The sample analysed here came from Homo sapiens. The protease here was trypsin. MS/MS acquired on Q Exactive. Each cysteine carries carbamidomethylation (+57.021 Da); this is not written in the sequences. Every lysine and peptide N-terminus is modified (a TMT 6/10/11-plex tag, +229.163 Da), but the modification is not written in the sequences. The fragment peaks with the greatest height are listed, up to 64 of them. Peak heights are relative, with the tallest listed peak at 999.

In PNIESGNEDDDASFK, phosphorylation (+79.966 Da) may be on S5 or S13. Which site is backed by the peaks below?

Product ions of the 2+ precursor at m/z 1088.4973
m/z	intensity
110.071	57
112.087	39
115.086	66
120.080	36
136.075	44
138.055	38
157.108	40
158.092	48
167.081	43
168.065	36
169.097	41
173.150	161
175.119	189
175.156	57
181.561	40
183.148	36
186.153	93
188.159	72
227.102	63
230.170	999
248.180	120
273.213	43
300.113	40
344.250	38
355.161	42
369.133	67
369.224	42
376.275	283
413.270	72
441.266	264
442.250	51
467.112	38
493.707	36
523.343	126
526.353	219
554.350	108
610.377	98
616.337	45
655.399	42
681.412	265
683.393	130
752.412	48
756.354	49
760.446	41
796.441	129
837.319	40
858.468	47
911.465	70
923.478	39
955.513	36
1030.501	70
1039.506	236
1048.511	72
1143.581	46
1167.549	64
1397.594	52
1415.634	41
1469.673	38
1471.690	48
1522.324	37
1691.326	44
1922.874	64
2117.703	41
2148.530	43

The site is S5, that is, PNIES(ph)GNEDDDASFK. Checked against y3 at 610.377, y4 at 681.412 and y5 at 796.441: S5 fits, no fit for S13.

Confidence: secure
Peak labels: imm. F 120.080, cleaved tag 230.170, y1 376.275, a2 413.270, b2 441.266, y2 523.343, a3 526.353, b3 554.350, y3 610.377, a4 655.399, y4 681.412, b4 683.393, b5-H3PO4 752.412, y5 796.441, y6 911.465, b7-H3PO4 923.478, precursor-H3PO4²⁺ 1039.506, b9-H3PO4 1167.549, b11-H3PO4 1397.594